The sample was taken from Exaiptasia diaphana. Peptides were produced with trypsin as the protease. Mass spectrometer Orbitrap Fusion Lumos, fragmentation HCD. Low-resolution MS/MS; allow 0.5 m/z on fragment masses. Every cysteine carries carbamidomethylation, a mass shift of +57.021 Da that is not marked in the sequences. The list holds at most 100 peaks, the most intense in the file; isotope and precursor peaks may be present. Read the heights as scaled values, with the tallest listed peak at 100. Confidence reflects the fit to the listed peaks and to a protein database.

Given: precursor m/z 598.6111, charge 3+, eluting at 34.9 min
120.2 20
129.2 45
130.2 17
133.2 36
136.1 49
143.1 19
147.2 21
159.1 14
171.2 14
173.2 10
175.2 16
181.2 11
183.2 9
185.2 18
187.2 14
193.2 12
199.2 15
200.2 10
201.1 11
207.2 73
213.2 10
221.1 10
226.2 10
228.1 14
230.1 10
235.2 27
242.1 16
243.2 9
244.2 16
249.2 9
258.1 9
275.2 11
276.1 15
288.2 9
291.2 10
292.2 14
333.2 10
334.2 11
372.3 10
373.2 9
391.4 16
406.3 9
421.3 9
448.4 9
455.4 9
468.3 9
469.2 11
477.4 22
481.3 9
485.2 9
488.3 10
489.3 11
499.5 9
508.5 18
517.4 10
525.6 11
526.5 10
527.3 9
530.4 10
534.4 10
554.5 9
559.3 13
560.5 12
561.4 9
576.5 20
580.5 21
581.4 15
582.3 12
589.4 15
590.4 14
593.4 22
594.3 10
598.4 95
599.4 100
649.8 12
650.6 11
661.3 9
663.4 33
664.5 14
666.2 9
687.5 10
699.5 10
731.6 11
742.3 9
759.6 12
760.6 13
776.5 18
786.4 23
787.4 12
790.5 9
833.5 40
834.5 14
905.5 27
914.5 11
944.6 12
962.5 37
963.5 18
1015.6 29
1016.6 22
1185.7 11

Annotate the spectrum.
immonium Y at 136.1 | y1-H2O at 129.2 | y8 at 1015.6 | y6 at 786.4 | y8 13C at 1016.6 | y10++ at 593.4 | y1 at 147.2 | y8++ at 508.5 | b2 at 276.1 | y11++ at 649.8 | y6 13C at 787.4 | y2 at 275.2 | y10 at 1185.7 | y12++ at 731.6 | y7 at 914.5 | y5 at 699.5 | b3 at 333.2 | b6 at 666.2 | b2-H2O or y2-NH3 at 258.1

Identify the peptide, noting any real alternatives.
DCGYLGITQSTCYKK
Chance of being right: 99%
Could also be: none

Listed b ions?
b2, b3 and b6.

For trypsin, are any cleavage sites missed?
1, C-terminal to K14.

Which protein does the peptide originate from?
MAM and LDL-receptor class A domain-containing protein 1-like (A0A913XHN7), residues 1893 to 1907.

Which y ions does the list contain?
y1, y2, y5, y6, y7, y8, y10, y11 and y12.